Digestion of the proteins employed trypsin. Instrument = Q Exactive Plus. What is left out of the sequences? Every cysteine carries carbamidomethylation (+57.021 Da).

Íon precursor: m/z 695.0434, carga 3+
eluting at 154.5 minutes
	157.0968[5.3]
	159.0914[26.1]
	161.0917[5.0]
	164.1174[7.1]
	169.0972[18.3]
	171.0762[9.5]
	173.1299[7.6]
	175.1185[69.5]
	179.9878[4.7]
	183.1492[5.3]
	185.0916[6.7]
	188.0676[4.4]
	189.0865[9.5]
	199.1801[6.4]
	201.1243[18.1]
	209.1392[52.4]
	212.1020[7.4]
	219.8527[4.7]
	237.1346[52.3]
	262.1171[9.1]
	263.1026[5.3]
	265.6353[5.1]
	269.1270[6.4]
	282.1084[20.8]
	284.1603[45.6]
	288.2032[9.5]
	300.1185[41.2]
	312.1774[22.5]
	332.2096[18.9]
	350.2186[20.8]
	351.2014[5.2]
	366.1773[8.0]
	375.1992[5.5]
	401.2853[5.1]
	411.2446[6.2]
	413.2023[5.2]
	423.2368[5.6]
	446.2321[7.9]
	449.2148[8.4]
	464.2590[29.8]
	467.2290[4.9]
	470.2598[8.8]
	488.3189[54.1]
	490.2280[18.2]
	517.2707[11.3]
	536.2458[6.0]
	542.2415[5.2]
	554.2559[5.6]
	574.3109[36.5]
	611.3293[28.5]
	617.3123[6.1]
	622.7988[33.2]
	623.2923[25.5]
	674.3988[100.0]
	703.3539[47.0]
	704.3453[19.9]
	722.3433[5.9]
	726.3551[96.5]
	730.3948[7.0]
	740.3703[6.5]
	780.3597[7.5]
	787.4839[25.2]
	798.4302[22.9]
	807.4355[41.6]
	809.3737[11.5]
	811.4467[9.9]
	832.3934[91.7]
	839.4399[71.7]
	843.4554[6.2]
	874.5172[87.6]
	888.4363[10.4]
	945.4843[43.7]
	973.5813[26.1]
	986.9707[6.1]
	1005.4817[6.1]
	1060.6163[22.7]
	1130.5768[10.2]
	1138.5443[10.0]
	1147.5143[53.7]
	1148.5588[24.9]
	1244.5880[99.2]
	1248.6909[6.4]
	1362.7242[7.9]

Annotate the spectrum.
| m/z | ion |
|---|---|
| 674.40 | y_5 |
| 874.52 | y_7 |
| 175.12 | y_1 |
| 488.32 | y_4 |
| 284.16 | b_3-H2O |
| 807.44 | y_15²⁺ |
| 159.09 | Imm-W |
| 973.58 | y_8 |
| 787.48 | y_6 |
| 798.43 | y_15-H2O²⁺ |
| 1060.62 | y_9 |
| 189.09 | b_2 |
| 288.20 | y_2 |
| 171.08 | b_2-H2O |
| 470.26 | b_5 |
| 366.18 | int PGPN |
| 1362.72 | y_12 |
| 730.39 | y_13²⁺ |
| 1248.69 | y_11 |
| 554.26 | int PGPNTS |
| 401.29 | y_3 |
| 161.09 | a_2 |

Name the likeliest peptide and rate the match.
TSLPAPGPNTSSVSLWSILR
Conf.: 99%

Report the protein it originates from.
Oxysterol-binding protein-related protein 3 (Osbpl3, Q9DBS9), residues 482 to 501 (not unique: other genes encoding it, 1).

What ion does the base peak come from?
The peak at m/z 674.3988 belongs to y_5, i.e. the last 5 residues (WSILR), charge 1+.